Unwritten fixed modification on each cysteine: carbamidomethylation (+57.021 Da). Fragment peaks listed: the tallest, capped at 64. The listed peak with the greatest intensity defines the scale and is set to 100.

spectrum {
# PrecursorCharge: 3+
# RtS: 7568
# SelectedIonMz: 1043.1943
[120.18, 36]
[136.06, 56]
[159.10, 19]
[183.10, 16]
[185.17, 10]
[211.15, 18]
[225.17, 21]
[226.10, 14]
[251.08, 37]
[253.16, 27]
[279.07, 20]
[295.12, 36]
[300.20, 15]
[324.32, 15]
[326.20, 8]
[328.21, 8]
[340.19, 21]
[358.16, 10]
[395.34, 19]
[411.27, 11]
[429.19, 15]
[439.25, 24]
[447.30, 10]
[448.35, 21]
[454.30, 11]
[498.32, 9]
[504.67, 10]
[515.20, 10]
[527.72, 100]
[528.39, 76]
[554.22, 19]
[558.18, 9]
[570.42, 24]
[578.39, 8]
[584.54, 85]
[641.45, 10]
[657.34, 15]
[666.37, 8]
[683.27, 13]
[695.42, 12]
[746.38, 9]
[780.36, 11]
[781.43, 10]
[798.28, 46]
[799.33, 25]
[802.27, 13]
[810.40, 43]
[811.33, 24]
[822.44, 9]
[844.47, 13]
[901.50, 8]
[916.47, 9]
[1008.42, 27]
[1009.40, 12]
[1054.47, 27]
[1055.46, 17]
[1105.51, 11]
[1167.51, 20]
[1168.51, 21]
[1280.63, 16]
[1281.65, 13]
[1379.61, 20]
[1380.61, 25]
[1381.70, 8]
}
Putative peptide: [Delta:H(2)C(2)]-ILAAYHDPM[Oxidation]LLVPGANVDEDPLFAIDYI
Match probability: 40%
Neutral mass: 3126.561 Da
Identified fragments: {"120.18": "immonium F", "136.06": "immonium Y", "225.17": "a(2)", "253.16": "b(2)", "295.12": "y(2)", "324.32": "b(3)", "395.34": "b(4)", "454.30": "b(8)^2", "527.72": "b(9)^2", "558.18": "b(5)", "584.54": "b(10)^2", "695.42": "b(6)", "810.40": "b(7)", "811.33": "b(7) isotope", "1054.47": "b(9)", "1055.46": "b(9) isotope", "1167.51": "b(10)", "1280.63": "b(11)", "1281.65": "b(11) isotope", "1379.61": "b(12)"}

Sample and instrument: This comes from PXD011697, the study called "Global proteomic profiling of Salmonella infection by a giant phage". The sample derives from Salmonella phage SPN3US. The sample: material: cells; medium: M9CA medium with glucose. Digestion enzyme: trypsin. For these measurements the instrument was Orbitrap Fusion Lumos. Fragments were measured at unit resolution, so match them within 0.5 m/z.